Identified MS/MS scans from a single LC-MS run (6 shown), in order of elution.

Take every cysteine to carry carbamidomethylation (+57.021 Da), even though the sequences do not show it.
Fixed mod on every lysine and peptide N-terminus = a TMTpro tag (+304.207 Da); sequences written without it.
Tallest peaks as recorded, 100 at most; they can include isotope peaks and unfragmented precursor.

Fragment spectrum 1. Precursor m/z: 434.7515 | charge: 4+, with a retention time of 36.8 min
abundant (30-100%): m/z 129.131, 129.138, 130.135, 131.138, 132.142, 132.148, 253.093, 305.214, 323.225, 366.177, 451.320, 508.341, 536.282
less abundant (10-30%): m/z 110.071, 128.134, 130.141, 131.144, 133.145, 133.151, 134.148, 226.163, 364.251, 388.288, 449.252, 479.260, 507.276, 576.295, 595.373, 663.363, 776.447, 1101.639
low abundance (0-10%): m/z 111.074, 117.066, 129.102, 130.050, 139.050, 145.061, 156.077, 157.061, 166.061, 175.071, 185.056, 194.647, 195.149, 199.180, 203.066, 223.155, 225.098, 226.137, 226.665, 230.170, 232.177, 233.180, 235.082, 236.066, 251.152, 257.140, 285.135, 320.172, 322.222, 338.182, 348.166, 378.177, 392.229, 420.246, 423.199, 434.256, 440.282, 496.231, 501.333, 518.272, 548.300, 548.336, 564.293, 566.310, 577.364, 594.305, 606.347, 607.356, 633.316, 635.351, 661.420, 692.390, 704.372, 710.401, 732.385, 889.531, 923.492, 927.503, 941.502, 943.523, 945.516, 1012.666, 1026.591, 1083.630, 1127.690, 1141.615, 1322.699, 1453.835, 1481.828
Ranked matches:
1. DHLLGVSDSGK (very strong)
Peak annotations: 110.071: immonium H; 111.074: immonium H iso1; 128.134: reporter ion; 129.131: reporter ion; 129.138: reporter ion; 130.135: reporter ion; 130.141: reporter ion; 131.138: reporter ion; 131.144: reporter ion; 132.142: reporter ion; 132.148: reporter ion; 133.145: reporter ion; 133.151: reporter ion; 134.148: reporter ion; 226.163: y1²⁺; 226.665: y1²⁺ iso1; 305.214: cleaved tag; 451.320: y1; 508.341: y2; 577.364: y3-H2O; 595.373: y3; 692.390: y4-H2O; 710.401: y4; 1026.591: b7; 1141.615: b8

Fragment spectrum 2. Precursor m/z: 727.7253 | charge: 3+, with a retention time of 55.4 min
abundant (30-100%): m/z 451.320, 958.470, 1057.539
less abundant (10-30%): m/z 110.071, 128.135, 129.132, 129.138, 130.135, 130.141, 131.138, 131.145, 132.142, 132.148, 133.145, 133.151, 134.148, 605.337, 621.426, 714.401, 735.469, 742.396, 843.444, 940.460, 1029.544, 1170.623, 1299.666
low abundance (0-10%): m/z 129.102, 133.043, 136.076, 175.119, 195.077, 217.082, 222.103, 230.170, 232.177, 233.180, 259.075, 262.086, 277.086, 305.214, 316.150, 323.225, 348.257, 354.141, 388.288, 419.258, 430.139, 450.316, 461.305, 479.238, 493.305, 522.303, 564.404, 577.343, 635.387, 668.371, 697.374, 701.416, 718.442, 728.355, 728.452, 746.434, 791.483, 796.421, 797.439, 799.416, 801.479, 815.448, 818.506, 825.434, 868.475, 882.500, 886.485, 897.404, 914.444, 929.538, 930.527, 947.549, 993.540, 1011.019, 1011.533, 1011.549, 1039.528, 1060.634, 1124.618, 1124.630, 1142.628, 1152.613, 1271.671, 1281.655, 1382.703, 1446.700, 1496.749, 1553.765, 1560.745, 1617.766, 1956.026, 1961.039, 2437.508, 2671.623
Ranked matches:
1. NWHTDVIEM(+15.99)NGIK (very strong)
Peak annotations: 110.071: immonium H; 128.135: reporter ion; 129.132: reporter ion; 129.138: reporter ion; 130.135: reporter ion; 130.141: reporter ion; 131.138: reporter ion; 131.145: reporter ion; 132.142: reporter ion; 132.148: reporter ion; 133.145: reporter ion; 133.151: reporter ion; 134.148: reporter ion; 217.082: int TD; 259.075: int EM(+15.99)-H2O; 262.086: int M(+15.99)N; 277.086: int EM(+15.99); 305.214: cleaved tag; 316.150: int TDV; 354.141: int HTD; 419.258: b1; 451.320: y1; 564.404: y2; 577.343: a2; 605.337: b2; 621.426: y3; 714.401: a3; 718.442: y4-NH3; 735.469: y4; 742.396: b3; 815.448: a4; 818.506: y5-CH4SO; 825.434: b4-H2O; 843.444: b4; 882.500: y5; 940.460: b5-H2O; 947.549: y6-CH4SO; 958.470: b5; 993.540: y6-H2O; 1011.549: y6; 1029.544: a6; 1039.528: b6-H2O; 1057.539: b6; 1060.634: y7-CH4SO; 1124.630: y7; 1142.628: a7; 1152.613: b7-H2O; 1170.623: b7; 1271.671: a8; 1281.655: b8-H2O; 1299.666: b8; 1382.703: b9-CH4SO; 1446.700: b9; 1496.749: b10-CH4SO; 1553.765: b11-CH4SO; 1560.745: b10; 1617.766: b11

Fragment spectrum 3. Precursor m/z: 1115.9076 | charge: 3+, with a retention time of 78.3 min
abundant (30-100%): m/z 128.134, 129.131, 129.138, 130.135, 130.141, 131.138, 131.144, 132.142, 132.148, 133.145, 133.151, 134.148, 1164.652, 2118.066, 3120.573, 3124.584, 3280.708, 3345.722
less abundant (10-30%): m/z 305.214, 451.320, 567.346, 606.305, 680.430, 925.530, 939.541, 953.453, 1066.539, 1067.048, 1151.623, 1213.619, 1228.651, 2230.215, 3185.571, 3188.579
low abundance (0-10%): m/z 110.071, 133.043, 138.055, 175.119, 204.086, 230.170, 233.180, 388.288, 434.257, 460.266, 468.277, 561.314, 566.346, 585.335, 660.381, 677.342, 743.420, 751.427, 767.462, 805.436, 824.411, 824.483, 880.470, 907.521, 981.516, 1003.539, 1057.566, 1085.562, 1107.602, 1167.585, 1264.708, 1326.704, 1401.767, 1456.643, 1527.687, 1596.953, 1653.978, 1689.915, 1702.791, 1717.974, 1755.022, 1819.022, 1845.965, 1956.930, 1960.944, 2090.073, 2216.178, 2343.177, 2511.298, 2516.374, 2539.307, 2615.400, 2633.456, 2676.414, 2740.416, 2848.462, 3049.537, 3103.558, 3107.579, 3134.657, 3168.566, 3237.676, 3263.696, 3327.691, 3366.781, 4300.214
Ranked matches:
1. EGDAFELTCEATGKPQPVM(+15.99)VTWVR (very strong)
Peak annotations: 128.134: reporter ion; 129.131: reporter ion; 129.138: reporter ion; 130.135: reporter ion; 130.141: reporter ion; 131.138: reporter ion; 131.144: reporter ion; 132.142: reporter ion; 132.148: reporter ion; 133.043: immonium C(cam); 133.145: reporter ion; 133.151: reporter ion; 134.148: reporter ion; 175.119: y1; 305.214: cleaved tag; 434.257: b1; 460.266: y3; 561.314: y4; 606.305: b3; 660.381: y5; 677.342: b4; 743.420: y6-CH4SO; 824.411: b5; 939.541: y8-CH4SO; 953.453: b6; 1003.539: y8; 1066.539: b7; 1164.652: y10-CH4SO; 1167.585: b8; 1228.651: y10; 1527.687: b11; 1596.953: y11-CH4SO; 1653.978: y12-CH4SO; 1717.974: y12; 1755.022: y13-CH4SO; 1819.022: y13; 2090.073: a14; 2118.066: b14; 2216.178: y17-CH4SO; 2343.177: b16; 2511.298: a18; 2539.307: b18; 2676.414: y21-CH4SO; 2740.416: y21; 2848.462: y23-CH4SO; 3107.579: b23-CH4SO; 3345.722: precursor

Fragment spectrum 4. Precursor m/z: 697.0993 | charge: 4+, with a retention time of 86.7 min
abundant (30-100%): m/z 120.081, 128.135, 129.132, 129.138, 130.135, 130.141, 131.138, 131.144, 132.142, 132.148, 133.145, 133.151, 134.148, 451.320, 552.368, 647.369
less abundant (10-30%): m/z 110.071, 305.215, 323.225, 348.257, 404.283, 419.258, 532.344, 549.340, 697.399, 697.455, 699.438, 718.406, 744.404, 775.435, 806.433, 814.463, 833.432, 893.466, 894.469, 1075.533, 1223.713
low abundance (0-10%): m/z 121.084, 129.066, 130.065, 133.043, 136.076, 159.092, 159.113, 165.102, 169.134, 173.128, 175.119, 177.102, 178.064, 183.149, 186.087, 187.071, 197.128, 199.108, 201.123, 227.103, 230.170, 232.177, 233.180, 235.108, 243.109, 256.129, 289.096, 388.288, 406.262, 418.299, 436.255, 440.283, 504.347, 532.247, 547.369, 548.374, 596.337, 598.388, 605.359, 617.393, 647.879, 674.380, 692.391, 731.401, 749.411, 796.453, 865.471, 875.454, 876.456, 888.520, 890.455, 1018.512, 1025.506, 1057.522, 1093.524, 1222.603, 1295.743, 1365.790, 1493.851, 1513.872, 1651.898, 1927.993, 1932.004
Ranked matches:
1. NIDADGQGFCQGGFSIDFTK (very strong)
Peak annotations: 120.081: immonium F; 121.084: immonium F iso1; 128.135: reporter ion; 129.132: reporter ion; 129.138: reporter ion; 130.135: reporter ion; 130.141: reporter ion; 131.138: reporter ion; 131.144: reporter ion; 132.142: reporter ion; 132.148: reporter ion; 133.043: immonium C(cam); 133.145: reporter ion; 133.151: reporter ion; 134.148: reporter ion; 173.128: int SI-CO; 186.087: int GQ; 187.071: int DA; 201.123: int SI; 235.108: int FS; 243.109: int GQG; 289.096: int CQ; 305.215: cleaved tag; 419.258: b1; 451.320: y1; 504.347: a2; 532.344: b2; 552.368: y2; 647.369: b3; 699.438: y3; 718.406: b4; 796.453: y4-H2O; 814.463: y4; 833.432: b5; 890.455: b6; 1018.512: b7; 1057.522: b8-H2O; 1075.533: b8; 1222.603: b9

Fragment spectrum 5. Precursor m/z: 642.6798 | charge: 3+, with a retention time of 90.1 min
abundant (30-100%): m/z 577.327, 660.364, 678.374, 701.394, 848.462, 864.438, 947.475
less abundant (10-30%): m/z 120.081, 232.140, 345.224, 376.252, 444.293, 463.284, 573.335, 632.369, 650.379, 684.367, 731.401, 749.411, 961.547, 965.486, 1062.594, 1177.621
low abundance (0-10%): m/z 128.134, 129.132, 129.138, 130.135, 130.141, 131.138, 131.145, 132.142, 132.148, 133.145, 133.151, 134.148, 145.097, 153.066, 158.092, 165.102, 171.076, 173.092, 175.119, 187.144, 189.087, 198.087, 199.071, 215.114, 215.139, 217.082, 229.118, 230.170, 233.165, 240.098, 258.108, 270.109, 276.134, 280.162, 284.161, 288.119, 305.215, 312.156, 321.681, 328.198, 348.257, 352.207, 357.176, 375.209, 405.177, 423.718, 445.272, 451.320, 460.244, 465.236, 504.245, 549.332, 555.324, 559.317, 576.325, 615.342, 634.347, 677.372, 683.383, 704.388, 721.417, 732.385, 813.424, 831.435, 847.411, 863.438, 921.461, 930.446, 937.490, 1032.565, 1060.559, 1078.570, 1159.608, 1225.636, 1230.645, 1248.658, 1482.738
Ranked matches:
1. ASNTADTLFQEVLGR (very strong)
Peak annotations: 120.081: immonium F; 128.134: reporter ion; 129.132: reporter ion; 129.138: reporter ion; 130.135: reporter ion; 130.141: reporter ion; 131.138: reporter ion; 131.145: reporter ion; 132.142: reporter ion; 132.148: reporter ion; 133.145: reporter ion; 133.151: reporter ion; 134.148: reporter ion; 145.097: int TA-CO; 158.092: y1-NH3; 173.092: int TA; 175.119: y1; 187.144: int TL-CO; 189.087: int DT-CO; 199.071: int DT-H2O; 215.114: y2-NH3; 215.139: int TL; 217.082: int DT; 229.118: int EV; 232.140: y2; 240.098: int QE-H2O; 258.108: int QE; 270.109: int TAD-H2O; 276.134: int FQ; 288.119: int TAD; 305.215: cleaved tag; 328.198: y3-NH3; 345.224: y3; 348.257: a1; 357.176: int QEV; 376.252: b1; 405.177: int FQE; 444.293: y4; 445.272: b2-H2O; 463.284: b2; 504.245: int FQEV; 549.332: a3; 555.324: y5-H2O; 559.317: b3-H2O; 573.335: y5; 577.327: b3; 650.379: a4; 660.364: b4-H2O; 678.374: b4; 683.383: y6-H2O; 684.367: y6-NH3; 701.394: y6; 721.417: a5; 731.401: b5-H2O; 732.385: y13²⁺; 749.411: b5; 831.435: y7-NH3; 847.411: b6-NH3; 848.462: y7; 864.438: b6; 937.490: a7; 947.475: b7-H2O; 961.547: y8; 965.486: b7; 1060.559: b8-H2O; 1062.594: y9; 1078.570: b8; 1159.608: y10-H2O; 1177.621: y10; 1225.636: b9; 1230.645: y11-H2O; 1248.658: y11; 1482.738: b11

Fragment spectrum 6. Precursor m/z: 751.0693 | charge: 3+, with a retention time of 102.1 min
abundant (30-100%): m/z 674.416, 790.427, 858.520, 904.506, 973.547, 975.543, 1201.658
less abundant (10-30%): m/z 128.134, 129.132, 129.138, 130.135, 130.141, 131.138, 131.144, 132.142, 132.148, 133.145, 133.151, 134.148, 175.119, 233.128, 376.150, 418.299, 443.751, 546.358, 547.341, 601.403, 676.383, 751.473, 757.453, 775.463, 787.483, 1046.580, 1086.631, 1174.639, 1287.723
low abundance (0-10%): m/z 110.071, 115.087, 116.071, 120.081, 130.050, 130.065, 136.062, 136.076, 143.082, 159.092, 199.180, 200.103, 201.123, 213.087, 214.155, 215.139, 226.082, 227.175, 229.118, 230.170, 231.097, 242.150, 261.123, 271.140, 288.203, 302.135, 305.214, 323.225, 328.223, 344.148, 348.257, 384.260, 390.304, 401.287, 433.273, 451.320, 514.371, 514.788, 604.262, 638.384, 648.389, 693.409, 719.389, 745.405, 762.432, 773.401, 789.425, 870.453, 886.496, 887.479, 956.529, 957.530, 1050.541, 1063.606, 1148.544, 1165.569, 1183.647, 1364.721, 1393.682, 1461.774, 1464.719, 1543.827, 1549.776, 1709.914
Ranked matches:
1. LEENPYDLDAWSILIR (very strong)
Peak annotations: 128.134: reporter ion; 129.132: reporter ion; 129.138: reporter ion; 130.135: reporter ion; 130.141: reporter ion; 131.138: reporter ion; 131.144: reporter ion; 132.142: reporter ion; 132.148: reporter ion; 133.145: reporter ion; 133.151: reporter ion; 134.148: reporter ion; 136.076: immonium Y; 159.092: immonium W; 175.119: y1; 199.180: int IL-CO; 201.123: int SI; 227.175: int IL; 229.118: int DL; 233.128: int PY-CO; 261.123: int PY; 288.203: y2; 305.214: cleaved tag; 344.148: int DLD; 376.150: int PYD; 384.260: y3-NH3; 390.304: a1; 401.287: y3; 418.299: b1; 514.371: y4; 547.341: b2; 601.403: y5; 604.262: int PYDLD; 648.389: a3; 676.383: b3; 762.432: a4; 773.401: b4-NH3; 787.483: y6; 790.427: b4; 858.520: y7; 870.453: b5-NH3; 887.479: b5; 956.529: y8-NH3; 973.547: y8; 1050.541: b6; 1086.631: y9; 1148.544: b7-NH3; 1165.569: b7; 1183.647: y10-H2O; 1201.658: y10; 1364.721: y11; 1393.682: b9; 1461.774: y12; 1464.719: b10

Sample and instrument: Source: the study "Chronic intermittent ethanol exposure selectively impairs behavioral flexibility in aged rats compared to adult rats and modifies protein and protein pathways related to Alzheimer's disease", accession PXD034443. Origin (species): Rattus norvegicus. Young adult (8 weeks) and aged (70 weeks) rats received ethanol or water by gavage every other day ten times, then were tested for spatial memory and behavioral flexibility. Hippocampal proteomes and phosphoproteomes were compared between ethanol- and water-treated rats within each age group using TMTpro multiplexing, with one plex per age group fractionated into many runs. The sample: material: hippocampus; time: aged (70 weeks old at start); tmt mix: ethanol gavage and water gavage rats; fraction: 2. Protease: trypsin. Measurements were performed with Q Exactive HF as the instrument.